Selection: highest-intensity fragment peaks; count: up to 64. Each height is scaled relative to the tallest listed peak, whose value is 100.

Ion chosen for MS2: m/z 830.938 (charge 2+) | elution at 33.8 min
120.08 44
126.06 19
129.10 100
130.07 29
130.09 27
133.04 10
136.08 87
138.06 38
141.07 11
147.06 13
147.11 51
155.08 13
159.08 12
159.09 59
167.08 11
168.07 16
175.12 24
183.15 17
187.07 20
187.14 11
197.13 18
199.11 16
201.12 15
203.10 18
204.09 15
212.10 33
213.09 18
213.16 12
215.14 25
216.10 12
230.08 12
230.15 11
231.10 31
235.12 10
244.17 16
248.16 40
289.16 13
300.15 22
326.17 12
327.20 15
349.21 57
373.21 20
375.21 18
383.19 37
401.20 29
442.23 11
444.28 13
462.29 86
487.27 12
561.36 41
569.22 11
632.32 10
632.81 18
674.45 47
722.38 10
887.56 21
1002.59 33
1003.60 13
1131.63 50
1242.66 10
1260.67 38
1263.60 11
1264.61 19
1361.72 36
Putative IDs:
- ADITEEDNVLVLTTK | 0.99
Molecular formula: C71H121N17O28 | Monoisotopic mass: 1659.8567 Da | Matched intensity: 60% | Bonds covered: 12 of 14 | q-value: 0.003 | Protein: Protein disulfide-isomerase (M513_06612, A0A085N2H7) | Location: 18-32 | Organism: Trichuris suis | Neutral mass: 1659.861 Da
Annotation: 147.11 = y1, 248.16 = y2, 349.21 = y3, 462.29 = y4, 561.36 = y5, 674.45 = y6, 887.56 = y8, 444.28 = y8^2, 1002.59 = y9, 1131.63 = y10, 1260.67 = y11, 1361.72 = y12, 187.07 = b2, 300.15 = b3, 401.20 = b4, 129.10 = y1-H2O, 130.09 = y1-NH3, 230.15 = y2-H2O, 1242.66 = y11-H2O, 383.19 = b4-H2O, 159.08 = a2, 373.21 = a4, 187.14 = internal IT-CO, 197.13 = internal IT-H2O, 203.10 = internal TT, 213.09 = internal TE-H2O, 213.16 = internal VL, 215.14 = internal IT, 230.08 = internal DN, 231.10 = internal TE, 327.20 = internal NVL, 442.23 = internal DNVL

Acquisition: Sample species: Trichuris suis. The protein sample was treated with trypsin for digestion. Instrument used: Q Exactive.